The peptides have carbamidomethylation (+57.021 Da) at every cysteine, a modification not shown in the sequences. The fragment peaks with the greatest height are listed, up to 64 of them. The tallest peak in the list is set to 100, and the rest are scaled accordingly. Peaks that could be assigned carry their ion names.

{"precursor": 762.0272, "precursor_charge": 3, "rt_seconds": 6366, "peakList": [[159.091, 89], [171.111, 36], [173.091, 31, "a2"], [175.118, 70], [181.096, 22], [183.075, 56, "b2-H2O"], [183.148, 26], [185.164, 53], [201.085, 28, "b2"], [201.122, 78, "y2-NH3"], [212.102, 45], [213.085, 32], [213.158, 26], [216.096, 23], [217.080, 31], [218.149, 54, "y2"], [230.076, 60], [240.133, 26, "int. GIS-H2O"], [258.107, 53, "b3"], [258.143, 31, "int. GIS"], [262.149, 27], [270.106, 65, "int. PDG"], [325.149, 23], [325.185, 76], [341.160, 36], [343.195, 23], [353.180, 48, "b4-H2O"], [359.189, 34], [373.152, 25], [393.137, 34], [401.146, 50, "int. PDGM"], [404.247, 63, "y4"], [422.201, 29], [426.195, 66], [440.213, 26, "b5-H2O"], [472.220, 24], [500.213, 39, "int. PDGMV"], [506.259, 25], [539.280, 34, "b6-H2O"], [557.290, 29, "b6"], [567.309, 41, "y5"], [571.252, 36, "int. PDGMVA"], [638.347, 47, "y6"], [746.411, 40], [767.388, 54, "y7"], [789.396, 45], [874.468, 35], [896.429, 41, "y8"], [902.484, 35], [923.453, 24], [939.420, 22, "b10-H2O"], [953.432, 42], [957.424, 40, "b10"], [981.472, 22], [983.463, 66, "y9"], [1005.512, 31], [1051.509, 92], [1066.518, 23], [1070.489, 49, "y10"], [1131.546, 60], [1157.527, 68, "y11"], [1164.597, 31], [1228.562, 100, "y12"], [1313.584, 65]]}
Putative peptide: EAGISVPDGMVASSSEEAYSVAK
Conf.: secure, 99%
Mods: none
Chemical formula: C96H154N24O38S
Precursor error: +0.9 ppm
Matched intensity: 46%
Backbone bonds with an ion: 14 of 22
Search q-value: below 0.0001
Observed mass: 2283.060 Da

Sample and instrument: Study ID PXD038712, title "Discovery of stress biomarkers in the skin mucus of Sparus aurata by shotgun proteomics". The material is from Sparus aurata. Experimental condition: material: skin mucus; treatment: hypoxia. The protease here was trypsin. MS instrument: Q Exactive.